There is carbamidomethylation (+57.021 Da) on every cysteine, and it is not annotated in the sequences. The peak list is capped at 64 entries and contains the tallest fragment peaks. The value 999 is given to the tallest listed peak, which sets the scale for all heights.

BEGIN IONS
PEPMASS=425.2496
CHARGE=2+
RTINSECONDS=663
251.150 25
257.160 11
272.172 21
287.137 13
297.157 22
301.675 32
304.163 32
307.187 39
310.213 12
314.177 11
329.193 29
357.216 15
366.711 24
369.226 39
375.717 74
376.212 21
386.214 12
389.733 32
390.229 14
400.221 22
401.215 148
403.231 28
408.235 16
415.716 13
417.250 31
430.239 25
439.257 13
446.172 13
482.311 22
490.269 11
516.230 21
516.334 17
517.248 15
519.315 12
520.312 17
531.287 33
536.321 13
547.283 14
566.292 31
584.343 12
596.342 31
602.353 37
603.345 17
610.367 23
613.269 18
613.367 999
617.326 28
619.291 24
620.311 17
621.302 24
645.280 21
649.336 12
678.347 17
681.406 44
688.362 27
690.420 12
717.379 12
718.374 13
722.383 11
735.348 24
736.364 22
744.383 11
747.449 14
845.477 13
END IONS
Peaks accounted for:
* 272.172 = y2 +PR
* 369.226 = y3 +P
* 482.311 = y4 +I
* 610.367 = y5 +Q
* 681.406 = y6 +A
* 389.733 = y7 2+ +P
Top candidate: APAQIPPR
Reliability: 0.90
Mods: none; Error: -2.6 ppm; Matched intensity: 7%; Bond coverage: 6 of 7; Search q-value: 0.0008; Measured neutral mass: 848.485 Da; Order not shown by the fragments: P7-R8
Apparently also in the isolation window: VKECIEDPER, 3+, precursor 425.54. Ions: y2 304.163, b3 357.216, y3 401.215, b4 517.248, y5 645.280

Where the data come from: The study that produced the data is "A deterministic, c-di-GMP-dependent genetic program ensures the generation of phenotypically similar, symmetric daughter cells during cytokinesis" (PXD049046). The sample was taken from Myxococcus xanthus. Conditions of this sample: material: cells; treatment: biotin 100 µM and cephalexin 35 µg/ml; time: 4 h; medium: 1% CTT liquid medium; extract: streptavidin enrichment of biotinylated proteins, on-bead tryptic digest. Cleaved with trypsin. Measured on Orbitrap Exploris 480 (HCD).